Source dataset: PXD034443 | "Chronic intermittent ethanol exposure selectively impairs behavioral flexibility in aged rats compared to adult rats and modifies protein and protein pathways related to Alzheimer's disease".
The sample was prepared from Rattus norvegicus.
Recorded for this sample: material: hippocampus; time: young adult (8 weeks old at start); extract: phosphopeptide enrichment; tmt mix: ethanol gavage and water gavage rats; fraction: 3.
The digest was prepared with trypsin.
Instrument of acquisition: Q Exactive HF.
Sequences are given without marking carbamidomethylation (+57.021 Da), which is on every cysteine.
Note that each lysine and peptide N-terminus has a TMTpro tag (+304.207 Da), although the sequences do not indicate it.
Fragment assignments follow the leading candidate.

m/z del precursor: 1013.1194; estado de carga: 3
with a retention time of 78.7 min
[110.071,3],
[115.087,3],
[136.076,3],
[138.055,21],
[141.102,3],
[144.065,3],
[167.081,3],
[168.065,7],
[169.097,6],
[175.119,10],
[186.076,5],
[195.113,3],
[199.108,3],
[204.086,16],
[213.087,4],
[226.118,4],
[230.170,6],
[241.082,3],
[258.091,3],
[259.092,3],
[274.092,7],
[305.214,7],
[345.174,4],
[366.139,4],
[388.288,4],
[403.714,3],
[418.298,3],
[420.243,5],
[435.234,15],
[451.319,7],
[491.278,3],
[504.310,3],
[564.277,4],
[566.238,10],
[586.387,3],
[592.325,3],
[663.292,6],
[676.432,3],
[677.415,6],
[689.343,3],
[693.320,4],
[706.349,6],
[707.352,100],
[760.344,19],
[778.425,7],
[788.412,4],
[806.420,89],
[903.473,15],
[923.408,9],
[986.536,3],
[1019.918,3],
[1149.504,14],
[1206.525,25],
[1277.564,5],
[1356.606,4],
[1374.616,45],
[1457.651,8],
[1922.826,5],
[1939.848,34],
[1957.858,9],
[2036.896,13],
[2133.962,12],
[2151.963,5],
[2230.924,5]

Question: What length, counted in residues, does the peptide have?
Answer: 24 amino acid residues.

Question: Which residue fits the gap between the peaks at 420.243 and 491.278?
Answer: Delta = 71.035; match: alanine (A) (residue mass 71.037).

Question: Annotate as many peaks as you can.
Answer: b4 (707.352) | b5 (806.420) | y12 (1374.616) | y17-H3PO4 (1939.848) | y10 (1206.525) | b6 (903.473) | y3 (435.234) | y9 (1149.504) | y18-H3PO4 (2036.896) | y19-H3PO4 (2133.962) | y1 (175.119) | y7 (923.408) | y13-H3PO4 (1457.651) | a5 (778.425) | intact tag (305.214) | internal PA (169.097) | b1 (420.243) | y11 (1277.564) | b5-H2O (788.412) | y12-H2O (1356.606) | internal PAG (226.118) | y5 (693.320) | y4 (564.277) | b2 (491.278) | imm(Y) (136.076) | internal PP (195.113) | b4-H2O (689.343) | internal EE-H2O (241.082) | internal EE (259.092) | b3 (592.325) | internal PC (258.091) | internal PA-CO (141.102)

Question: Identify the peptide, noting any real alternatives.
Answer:
#1 DATDVPPPPCQT(+79.97)PAGPETEEEPYR: almost certain

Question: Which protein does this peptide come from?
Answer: Metaxin-1 (Mtx1, A0A0G2JU49), residues 399 to 422 (other genes whose proteins hold it: 1).

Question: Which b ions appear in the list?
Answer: b1, b2, b3, b4, b5 and b6.

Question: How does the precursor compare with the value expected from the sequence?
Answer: The theoretical m/z is 1013.1201, which gives an error of -0.7 ppm.